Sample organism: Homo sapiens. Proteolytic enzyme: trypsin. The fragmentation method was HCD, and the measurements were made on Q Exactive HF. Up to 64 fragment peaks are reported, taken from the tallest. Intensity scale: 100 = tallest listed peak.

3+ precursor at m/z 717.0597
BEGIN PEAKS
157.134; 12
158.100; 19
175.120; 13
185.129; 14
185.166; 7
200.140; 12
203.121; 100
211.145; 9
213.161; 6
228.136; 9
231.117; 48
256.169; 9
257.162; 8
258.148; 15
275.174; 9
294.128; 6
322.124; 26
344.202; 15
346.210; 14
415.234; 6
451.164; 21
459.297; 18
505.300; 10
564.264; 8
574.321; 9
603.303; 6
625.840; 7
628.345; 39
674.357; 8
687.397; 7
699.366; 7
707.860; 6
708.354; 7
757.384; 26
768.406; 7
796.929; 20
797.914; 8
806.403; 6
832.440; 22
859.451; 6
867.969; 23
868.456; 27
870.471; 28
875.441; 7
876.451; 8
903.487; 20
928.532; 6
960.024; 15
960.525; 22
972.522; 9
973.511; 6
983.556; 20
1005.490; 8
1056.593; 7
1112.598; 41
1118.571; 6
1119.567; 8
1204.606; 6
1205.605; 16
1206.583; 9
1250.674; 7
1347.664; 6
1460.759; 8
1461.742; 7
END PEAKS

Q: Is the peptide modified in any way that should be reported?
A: Affirmative: carbamidomethylation on H11.

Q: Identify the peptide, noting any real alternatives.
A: MVLAAAGGVEH[+57.0215]QQLLDLAQK [85%] / another sequence or form [15%]

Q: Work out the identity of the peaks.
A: LA-CO internal at 157.134, LA internal at 185.129, VL-CO internal at 185.166, a2 at 203.121, VL internal at 213.161, b2 at 231.117, LAA internal at 256.169, y2-H2O at 257.162, y2-NH3 at 258.148, y2 at 275.174, b3 at 344.202, y3 at 346.210, b4 at 415.234, y4 at 459.297, y5 at 574.321, y10 2+ at 625.840, y6 at 687.397, y13 2+ at 768.406, y14 2+ at 796.929, y15 2+ at 832.440, y16-NH3 2+ at 859.451, y16 2+ at 867.969, y17 2+ at 903.487, y8 at 928.532, y18 2+ at 960.024, y18 2+ 13C at 960.525, y9 at 1056.593, y10 at 1250.674, y12-H2O at 1460.759, y12-NH3 at 1461.742

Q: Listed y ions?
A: y2, y3, y4, y5, y6, y8, y9, y10, y13, y14, y15, y16, y17 and y18.

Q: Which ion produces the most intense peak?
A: The peak at m/z 203.121 is the ion a2, which here means the first 2 residues (MV), charge 1+, minus CO.

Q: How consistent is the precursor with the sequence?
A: theoretical_mz=717.0527; error=+9.8 ppm.

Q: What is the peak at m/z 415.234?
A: m/z 415.234 is identified as b4, representing the first 4 residues (MVLA), charge 1+.